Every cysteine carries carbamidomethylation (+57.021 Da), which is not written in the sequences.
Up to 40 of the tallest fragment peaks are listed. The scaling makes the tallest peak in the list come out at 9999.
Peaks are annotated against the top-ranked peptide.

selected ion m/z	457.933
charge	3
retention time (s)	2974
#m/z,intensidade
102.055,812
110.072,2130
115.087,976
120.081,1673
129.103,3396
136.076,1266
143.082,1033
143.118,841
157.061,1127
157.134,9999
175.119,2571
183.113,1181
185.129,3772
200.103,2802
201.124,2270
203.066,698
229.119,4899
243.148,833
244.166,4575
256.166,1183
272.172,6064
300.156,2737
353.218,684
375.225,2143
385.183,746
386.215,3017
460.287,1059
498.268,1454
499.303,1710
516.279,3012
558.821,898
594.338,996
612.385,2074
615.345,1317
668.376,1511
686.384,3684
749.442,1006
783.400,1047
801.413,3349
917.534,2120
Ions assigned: a2 = 157.134, b2 = 185.129, y4 = 386.215, int. AAG = 200.103, y1 = 175.119, y7 2+ = 375.225, immonium H = 110.072, y9 = 917.534, y6 = 612.385, y5 = 499.303, b3 = 256.166, y7 = 749.442, y13 2+ = 594.338, y12 2+ = 558.821
Putative peptide: AIAAGAPAHLLPGGR 99%
Modifications: none; Molecular formula: C61H102N20O16; Monoisotopic mass: 1370.7783 Da; Protein match: Release factor glutamine methyltransferase (prmC, A1B0G2); Residues: 217-231; Precursor neutral mass: 1370.777 Da

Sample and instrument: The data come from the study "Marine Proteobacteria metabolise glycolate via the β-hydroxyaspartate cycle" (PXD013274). Sample organism: Paracoccus denitrificans PD1222. The study asks how marine Proteobacteria assimilate glyoxylate derived from glycolate, and proposes the β-hydroxyaspartate cycle. The proteome of Paracoccus denitrificans grown on glycolate was compared with growth on succinate, with four replicate cultures per carbon source. Experimental condition: strain: PD1222; material: cells; time: mid-exponential phase; extract: SDS lysate, tryptic peptides (SP3). Enzyme used for proteolysis: trypsin. Instrument = Q Exactive.